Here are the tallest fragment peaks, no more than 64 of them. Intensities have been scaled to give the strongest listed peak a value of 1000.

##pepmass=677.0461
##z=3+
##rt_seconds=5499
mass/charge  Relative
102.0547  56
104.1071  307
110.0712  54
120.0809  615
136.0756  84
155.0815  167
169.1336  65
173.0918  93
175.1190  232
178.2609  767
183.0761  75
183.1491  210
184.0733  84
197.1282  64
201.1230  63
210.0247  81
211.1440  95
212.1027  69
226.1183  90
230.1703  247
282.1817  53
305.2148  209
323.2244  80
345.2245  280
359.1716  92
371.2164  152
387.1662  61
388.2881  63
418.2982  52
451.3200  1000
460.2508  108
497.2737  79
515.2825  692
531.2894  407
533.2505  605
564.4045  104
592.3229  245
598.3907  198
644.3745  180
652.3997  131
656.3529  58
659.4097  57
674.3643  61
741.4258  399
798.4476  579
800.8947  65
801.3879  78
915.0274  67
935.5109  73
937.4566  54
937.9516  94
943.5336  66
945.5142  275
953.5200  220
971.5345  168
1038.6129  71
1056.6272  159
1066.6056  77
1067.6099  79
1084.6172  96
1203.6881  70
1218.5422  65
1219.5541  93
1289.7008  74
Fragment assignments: y(1) +R = 175.1190; y(3) +VA = 345.2245; y(4) +D = 460.2508; y(5) +A = 531.2894; y(6) +I = 644.3745; y(7) +P = 741.4258; y(7)^2 = 371.2164; y(8) +G = 798.4476; y(9) +F = 945.5142; y(17)^2 = 915.0274; b(6) = 674.3643; b(9) +PVT = 971.5345; b(10) +I = 1084.6172; b(2)-18 = 183.0761; b(4)-18 = 387.1662; b(6)-18 = 656.3529; b(9)-18 = 953.5200; b(10)-18 = 1066.6056; a(1) = 102.0547; a(2) = 173.0918; a(9) = 943.5336; a(10) = 1056.6272; PIA internal = 282.1817; immonium F = 120.0809; b(10)-18 13C = 1067.6099
Best candidate: EAGFLRPVTIFGPIADVAR
Conf.: very strong
Elemental formula: C94H149N25O25 | Precursor mass error: +0.4 ppm | Explained intensity: 40% | Bonds covered: 11 of 18 | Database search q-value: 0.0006 | Source protein: Tight junction protein 1 (Tjp1, P39447) | Order not fixed by the main ion series: E1-A2, G3-R6, P7-T9, V17-A18

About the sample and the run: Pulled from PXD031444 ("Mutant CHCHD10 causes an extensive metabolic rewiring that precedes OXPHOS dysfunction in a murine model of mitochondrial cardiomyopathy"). Sample from Mus musculus. Conditions of this sample: material: heart. Enzyme: trypsin. Acquisition details: instrument Orbitrap Fusion Lumos, fragmentation HCD.